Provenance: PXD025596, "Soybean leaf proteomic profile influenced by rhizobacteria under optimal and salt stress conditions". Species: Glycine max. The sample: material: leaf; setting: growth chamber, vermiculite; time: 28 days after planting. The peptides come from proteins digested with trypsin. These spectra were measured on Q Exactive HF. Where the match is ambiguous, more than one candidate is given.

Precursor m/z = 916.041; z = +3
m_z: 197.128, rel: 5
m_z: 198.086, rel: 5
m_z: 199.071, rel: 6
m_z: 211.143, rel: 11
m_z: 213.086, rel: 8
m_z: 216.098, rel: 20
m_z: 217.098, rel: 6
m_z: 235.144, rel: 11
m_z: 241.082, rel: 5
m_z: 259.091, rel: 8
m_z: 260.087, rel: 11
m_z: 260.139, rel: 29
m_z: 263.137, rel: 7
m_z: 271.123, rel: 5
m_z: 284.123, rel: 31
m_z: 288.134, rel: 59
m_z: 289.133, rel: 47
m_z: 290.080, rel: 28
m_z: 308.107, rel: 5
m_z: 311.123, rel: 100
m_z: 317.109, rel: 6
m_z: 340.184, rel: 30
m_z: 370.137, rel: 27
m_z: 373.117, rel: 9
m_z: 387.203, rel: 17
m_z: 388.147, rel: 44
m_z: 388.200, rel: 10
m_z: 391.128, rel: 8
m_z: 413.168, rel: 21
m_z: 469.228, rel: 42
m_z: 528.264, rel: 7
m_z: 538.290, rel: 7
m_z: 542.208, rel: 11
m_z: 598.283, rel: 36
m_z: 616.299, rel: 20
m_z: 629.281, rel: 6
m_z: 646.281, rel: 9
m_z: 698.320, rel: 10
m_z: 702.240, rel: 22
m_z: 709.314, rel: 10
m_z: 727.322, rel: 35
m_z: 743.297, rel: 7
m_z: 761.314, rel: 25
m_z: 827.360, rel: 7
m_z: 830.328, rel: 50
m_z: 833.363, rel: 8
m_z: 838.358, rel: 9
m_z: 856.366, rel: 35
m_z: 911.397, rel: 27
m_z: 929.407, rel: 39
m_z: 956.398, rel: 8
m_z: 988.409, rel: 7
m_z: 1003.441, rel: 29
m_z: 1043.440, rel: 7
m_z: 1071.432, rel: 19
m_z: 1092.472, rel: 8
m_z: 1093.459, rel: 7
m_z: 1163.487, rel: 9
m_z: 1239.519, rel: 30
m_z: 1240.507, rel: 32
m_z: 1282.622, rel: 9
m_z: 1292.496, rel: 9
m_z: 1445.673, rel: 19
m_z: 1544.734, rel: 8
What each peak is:
ion	m/z
y2 +YE	311.123
y4 +KV	538.290
y5 +C[Carbamidomethyl]	698.320
y6 +E	827.360
y7 +E	956.398
y8 +D	1071.432
y10 +PA	1239.519
b3 +AGS	216.098
b5 +GD	388.147
b7 +PL	598.283
b8 +E	727.322
b9 +E	856.366
b10 +F	1003.441
b11 +C[Carbamidomethyl]	1163.487
b12 +E	1292.496
b3-H2O	198.086
b5-H2O	370.137
b8-H2O	709.314
b9-H2O	838.358
int SGD	260.087
int PAD	284.123
int GSGD	317.109
int PLE	340.184
int C[Carbamidomethyl]ET-H2O	373.117
int C[Carbamidomethyl]KV	388.200
int C[Carbamidomethyl]ET	391.128
int PADE	413.168
int PLEE	469.228
int PADEE	542.208
int PLEEF	616.299
int PADEEC[Carbamidomethyl]	702.240
Sequences that fit:
1. AGSGDPLEEFC[Carbamidomethyl]ETNPADEEC[Carbamidomethyl]KVYE (confidence 99%)
PTMs: carbamidomethylation on C11 and carbamidomethylation on C20; Elemental formula: C114H168N28O47S2; Share of listed intensity explained: 56%; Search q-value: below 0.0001; Observed mass: 2745.101 Da